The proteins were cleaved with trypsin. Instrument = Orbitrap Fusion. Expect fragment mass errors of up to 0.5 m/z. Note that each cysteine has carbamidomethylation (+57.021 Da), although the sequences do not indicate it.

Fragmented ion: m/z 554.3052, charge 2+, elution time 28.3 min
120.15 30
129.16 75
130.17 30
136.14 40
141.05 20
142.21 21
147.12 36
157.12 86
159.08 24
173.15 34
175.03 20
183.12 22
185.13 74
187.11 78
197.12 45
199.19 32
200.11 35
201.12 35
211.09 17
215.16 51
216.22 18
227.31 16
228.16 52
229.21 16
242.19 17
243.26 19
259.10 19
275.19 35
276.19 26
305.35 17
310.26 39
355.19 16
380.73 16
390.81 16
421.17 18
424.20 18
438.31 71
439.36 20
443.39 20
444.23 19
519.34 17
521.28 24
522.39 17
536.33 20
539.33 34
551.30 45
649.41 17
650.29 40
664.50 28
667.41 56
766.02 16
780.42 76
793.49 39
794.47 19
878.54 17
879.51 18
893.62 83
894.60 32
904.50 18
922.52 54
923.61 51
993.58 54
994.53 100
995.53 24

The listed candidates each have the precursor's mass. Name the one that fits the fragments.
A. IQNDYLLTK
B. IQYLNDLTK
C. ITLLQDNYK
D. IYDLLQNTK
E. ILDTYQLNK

ITLLQDNYK, option C.

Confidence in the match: 99%
Fragment annotation: 147.12 y_1 +K, 310.26 y_2 +Y, 424.20 y_3 +N, 539.33 y_4 +D, 667.41 y_5 +Q, 780.42 y_6 +L, 390.81 y_6++, 893.62 y_7 +L, 994.53 y_8 +T, 215.16 b_2 +IT, 129.16 y_1-H2O, 521.28 y_4-H2O, 197.12 b_2-H2O, 187.11 a_2, 136.14 immonium Y, 894.60 y_7 13C, 995.53 y_8 13C